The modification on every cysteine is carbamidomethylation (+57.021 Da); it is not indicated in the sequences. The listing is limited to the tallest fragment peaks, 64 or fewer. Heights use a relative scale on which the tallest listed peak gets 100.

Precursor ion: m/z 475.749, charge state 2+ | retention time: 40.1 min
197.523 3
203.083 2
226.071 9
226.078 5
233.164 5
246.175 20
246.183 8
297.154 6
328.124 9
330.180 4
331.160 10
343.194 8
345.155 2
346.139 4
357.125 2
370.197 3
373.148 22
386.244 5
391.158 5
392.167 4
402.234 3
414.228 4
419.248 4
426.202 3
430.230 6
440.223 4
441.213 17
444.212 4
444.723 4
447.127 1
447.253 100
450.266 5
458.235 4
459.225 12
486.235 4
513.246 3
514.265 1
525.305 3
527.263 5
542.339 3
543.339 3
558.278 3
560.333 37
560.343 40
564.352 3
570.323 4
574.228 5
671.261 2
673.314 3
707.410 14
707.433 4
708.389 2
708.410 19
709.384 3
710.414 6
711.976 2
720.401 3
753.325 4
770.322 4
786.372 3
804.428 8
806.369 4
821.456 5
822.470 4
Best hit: ENFLSNVK
Probability correct: 99%
Formula: C42H67N11O14
Calculated mass: 949.4869 Da
Matched intensity: 45%
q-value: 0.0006
Taxon: Flavobacterium johnsoniae
Order not shown by the fragments: S5-N6, V7-K8
What each peak is:
m/z 447.253: y4
m/z 560.343: y5
m/z 373.148: b3-H2O
m/z 707.410: y6
m/z 246.183: y2
m/z 804.428: y7-NH3
m/z 343.194: y3-NH3
m/z 430.230: y4-NH3
m/z 226.078: b2-H2O
m/z 391.158: b3
m/z 821.456: y7
m/z 486.235: b4-H2O
m/z 786.372: b7-H2O
m/z 542.339: y5-H2O

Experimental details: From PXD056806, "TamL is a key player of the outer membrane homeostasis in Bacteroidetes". Organism: Flavobacterium johnsoniae. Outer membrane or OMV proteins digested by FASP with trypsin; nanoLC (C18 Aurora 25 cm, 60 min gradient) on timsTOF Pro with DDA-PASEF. Recorded for this sample: medium: CYE medium. Digest: trypsin. Instrument | timsTOF Pro.